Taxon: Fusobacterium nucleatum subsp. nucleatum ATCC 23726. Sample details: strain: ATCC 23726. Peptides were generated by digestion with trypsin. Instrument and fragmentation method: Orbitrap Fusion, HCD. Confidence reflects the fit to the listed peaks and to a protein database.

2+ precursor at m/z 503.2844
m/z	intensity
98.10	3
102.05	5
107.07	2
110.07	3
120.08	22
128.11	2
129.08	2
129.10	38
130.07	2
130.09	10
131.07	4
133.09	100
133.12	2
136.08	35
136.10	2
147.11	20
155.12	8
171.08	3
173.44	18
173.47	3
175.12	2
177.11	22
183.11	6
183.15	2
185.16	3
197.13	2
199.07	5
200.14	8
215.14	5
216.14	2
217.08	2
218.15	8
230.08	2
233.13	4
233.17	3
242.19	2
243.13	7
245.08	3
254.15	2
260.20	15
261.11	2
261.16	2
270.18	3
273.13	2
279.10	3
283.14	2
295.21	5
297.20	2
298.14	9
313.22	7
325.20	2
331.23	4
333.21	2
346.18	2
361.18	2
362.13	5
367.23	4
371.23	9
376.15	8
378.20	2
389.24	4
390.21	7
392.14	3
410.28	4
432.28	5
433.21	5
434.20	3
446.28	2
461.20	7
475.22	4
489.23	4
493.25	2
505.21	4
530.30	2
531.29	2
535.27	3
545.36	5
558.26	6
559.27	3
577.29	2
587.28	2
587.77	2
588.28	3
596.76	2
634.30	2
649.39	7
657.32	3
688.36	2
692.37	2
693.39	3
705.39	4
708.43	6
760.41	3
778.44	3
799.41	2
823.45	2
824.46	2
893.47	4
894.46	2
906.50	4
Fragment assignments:
147.11	y(1)
218.15	y(2)
331.23	y(3)
432.28	y(4)
545.36	y(5)
708.43	y(6)
823.45	y(7)
183.11	b(2)
298.14	b(3)
461.20	b(4)
129.10	y(1)-H2O
130.09	y(1)-NH3
200.14	y(2)-H2O
313.22	y(3)-H2O
657.32	b(6)-H2O
98.10	a(1)
155.12	a(2)
433.21	a(4)
378.20	YLT internal
136.08	Imm-Y
Top hit: (+26.02)-VGDYLTLAK
Confidence: 80%
Precursor neutral mass: 1004.554 Da